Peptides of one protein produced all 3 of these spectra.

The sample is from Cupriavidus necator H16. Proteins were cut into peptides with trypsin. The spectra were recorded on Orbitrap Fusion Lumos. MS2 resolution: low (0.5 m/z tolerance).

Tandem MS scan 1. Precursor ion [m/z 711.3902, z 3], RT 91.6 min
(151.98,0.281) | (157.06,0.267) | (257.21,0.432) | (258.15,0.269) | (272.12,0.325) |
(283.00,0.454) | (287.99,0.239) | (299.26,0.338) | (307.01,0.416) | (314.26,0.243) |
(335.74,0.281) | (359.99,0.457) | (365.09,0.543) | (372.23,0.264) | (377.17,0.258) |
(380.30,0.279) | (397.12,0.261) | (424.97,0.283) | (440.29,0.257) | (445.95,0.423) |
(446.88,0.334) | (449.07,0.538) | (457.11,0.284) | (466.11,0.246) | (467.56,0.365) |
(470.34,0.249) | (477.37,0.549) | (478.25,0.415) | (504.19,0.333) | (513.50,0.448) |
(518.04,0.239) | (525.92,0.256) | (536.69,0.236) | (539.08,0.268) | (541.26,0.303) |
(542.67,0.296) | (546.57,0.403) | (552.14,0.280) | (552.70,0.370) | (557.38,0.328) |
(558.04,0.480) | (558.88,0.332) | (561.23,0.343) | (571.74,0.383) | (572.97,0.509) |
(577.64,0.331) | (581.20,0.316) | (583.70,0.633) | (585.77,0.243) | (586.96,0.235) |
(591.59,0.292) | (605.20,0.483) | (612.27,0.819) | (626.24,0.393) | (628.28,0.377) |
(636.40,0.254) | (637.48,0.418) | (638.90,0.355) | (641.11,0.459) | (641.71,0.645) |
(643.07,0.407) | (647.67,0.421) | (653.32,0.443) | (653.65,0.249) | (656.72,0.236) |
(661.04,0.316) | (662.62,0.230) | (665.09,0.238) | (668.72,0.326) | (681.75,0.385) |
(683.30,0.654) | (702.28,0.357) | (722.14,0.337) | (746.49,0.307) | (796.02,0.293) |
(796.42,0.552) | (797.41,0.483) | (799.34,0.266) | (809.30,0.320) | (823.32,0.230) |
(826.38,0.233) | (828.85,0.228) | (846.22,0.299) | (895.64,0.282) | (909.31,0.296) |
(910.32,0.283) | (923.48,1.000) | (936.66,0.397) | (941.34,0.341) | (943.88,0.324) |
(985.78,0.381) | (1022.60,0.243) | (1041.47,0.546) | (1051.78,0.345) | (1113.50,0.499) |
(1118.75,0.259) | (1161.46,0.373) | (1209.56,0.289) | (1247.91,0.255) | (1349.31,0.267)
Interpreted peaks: y(3) 365.09, y(5) 641.11, y(7) 826.38, y(9) 1041.47, y(11) 1209.56, y(11)++ 605.20, y(16)++ 846.22, b(6) 653.32, b(7)++ 377.17, b(9) 923.48, b(11)++ 546.57, b(15)++ 746.49, y(8)-H2O 909.31, b(6)-NH3 636.40
Hits:
1. NVKVLVVGNPANTNAYIAM[Oxidation]K - 98%

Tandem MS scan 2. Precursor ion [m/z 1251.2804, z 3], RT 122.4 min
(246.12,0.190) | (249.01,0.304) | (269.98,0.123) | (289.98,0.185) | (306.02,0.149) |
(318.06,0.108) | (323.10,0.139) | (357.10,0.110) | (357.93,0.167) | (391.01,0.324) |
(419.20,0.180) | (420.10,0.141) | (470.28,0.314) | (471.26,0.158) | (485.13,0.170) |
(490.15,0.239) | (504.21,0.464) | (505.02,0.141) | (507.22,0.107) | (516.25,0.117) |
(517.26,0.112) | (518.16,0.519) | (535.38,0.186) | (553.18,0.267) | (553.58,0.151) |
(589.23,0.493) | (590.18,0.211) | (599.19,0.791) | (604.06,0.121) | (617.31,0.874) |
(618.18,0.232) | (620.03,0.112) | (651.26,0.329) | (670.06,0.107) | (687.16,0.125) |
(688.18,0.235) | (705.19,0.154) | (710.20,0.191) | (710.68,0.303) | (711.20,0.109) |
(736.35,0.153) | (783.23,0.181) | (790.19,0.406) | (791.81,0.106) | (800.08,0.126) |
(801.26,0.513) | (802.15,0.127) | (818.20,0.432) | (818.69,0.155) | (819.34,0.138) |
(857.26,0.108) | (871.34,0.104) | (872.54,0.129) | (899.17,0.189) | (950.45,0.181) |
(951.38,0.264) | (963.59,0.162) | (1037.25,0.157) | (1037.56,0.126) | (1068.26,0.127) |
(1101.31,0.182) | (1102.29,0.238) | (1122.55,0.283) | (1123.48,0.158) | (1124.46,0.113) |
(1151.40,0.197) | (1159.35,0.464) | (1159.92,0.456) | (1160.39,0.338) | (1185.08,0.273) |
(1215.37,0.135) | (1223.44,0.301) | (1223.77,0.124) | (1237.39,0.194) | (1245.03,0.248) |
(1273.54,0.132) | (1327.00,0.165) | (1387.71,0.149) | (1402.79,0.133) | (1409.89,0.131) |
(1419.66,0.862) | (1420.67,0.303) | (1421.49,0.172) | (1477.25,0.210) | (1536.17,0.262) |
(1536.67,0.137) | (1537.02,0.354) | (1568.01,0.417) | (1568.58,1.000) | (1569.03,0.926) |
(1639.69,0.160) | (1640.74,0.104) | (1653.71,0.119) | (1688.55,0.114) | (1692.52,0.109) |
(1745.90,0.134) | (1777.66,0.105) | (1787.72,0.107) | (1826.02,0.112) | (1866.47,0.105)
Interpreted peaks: y(2) 246.12, y(5) 651.26, y(8) 950.45, y(10) 1122.55, y(11) 1223.44, y(13) 1419.66, y(14)++ 791.81, y(15) 1639.69, y(21)++ 1159.35, y(29)++ 1568.58, y(31)++ 1653.71, y(33)++ 1777.66, b(5) 504.21, b(6) 617.31, b(8) 801.26, b(11) 1101.31, b(23)++ 1215.37, b(6)-H2O 599.19, b(8)-H2O 783.23, b(5) 13C 505.02, b(6) 13C 618.18, b(8) 13C 802.15, y(10) 13C 1123.48, y(13) 13C 1420.67, y(15) 13C 1640.74
Hits:
1. VVTM[Oxidation]GIPSNGEYGIPADTM[Oxidation]FGYPVTTANGKYEIVK - 99%

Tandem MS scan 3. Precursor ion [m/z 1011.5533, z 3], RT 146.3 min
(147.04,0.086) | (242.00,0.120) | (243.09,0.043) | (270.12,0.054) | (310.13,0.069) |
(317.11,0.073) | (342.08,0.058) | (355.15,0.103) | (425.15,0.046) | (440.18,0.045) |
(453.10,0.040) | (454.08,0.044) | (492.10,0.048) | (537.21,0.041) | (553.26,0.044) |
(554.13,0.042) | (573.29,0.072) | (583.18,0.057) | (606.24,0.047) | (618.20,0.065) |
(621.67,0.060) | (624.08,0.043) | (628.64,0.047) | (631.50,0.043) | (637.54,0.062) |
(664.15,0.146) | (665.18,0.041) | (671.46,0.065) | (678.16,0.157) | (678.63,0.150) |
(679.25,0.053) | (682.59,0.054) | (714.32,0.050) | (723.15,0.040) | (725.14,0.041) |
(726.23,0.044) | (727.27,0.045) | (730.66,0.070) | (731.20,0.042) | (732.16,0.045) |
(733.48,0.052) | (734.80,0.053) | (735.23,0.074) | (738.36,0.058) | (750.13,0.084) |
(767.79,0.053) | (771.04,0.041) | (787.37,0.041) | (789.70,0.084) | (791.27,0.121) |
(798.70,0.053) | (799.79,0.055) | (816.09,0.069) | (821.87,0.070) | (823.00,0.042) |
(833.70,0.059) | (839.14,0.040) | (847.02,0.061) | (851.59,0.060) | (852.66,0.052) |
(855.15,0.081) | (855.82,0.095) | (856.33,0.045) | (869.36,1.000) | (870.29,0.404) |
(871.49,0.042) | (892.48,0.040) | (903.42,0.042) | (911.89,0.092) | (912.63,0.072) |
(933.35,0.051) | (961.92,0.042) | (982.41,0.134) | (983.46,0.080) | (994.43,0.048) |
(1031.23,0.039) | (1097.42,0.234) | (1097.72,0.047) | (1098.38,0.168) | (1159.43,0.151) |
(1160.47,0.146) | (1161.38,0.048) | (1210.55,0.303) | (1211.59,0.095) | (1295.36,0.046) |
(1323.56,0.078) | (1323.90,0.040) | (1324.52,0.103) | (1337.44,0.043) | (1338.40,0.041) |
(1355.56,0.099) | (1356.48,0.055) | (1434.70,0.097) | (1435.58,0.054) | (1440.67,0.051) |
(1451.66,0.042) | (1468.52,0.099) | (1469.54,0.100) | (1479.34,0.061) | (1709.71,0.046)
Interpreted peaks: y(1) 147.04, y(3) 317.11, y(5) 573.29, y(8) 869.36, y(9) 982.41, y(10) 1097.42, y(11) 1210.55, y(12) 1323.56, b(6) 618.20, b(7) 731.20, b(11) 1159.43, b(12)++ 628.64, b(13) 1355.56, b(13)++ 678.16, b(14) 1468.52, b(14)++ 734.80, b(15)++ 791.27, b(16) 1709.71, b(16)++ 855.82, b(17)++ 911.89, b(5)-H2O 453.10, b(5)-NH3 454.08, y(13)-NH3 or b(27)-H2O++ 1434.70, y(8) 13C 870.29, y(9) 13C 983.46, y(11) 13C 1211.59, b(13) 13C 1356.48, b(14) 13C 1469.54
Hits:
1. IANGDM[Oxidation]LGKDQPVILQLLDLPQAQQAVK - 99%

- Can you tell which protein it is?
  Malate dehydrogenase (mdh, Q0K8F5).

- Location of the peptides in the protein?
  IANGDMLGKDQPVILQLLDLPQAQQAVK (25-52), NVKVLVVGNPANTNAYIAMK (124-143), VVTMGIPSNGEYGIPADTMFGYPVTTANGKYEIVK (262-296).

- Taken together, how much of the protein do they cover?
  The sequence coverage is 83 of 327 residues, equal to 25%.